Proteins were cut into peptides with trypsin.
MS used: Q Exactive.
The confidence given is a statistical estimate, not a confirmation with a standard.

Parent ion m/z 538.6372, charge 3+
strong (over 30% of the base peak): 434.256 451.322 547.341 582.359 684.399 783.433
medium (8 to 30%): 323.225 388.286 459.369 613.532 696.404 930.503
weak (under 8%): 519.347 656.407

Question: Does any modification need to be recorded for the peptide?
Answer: Yes. Mods: a TMTpro tag on the N-terminus and a TMTpro tag on K8.

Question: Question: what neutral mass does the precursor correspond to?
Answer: The calculation (m/z − 1.00728) × 3 returns 1612.890 Da.

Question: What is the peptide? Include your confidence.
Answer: [+304.2071]-ELHFSNMK[+304.2071] - confident

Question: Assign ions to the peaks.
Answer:
y1 451.322
y2 582.359
y3 696.404
y4 783.433
y5 930.503
b1 434.256
b2 547.341
b3 684.399
a2 519.347
a3 656.407

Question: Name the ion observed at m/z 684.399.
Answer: m/z 684.399 is b3: the first 3 residues (ELH), charge 1+.

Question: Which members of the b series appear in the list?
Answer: b1, b2 and b3.

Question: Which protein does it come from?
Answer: Pleckstrin homology-like domain family A member 1 (PHLDA1, Q8WV24), residues 231 to 238.

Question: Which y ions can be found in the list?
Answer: y1, y2, y3, y4 and y5.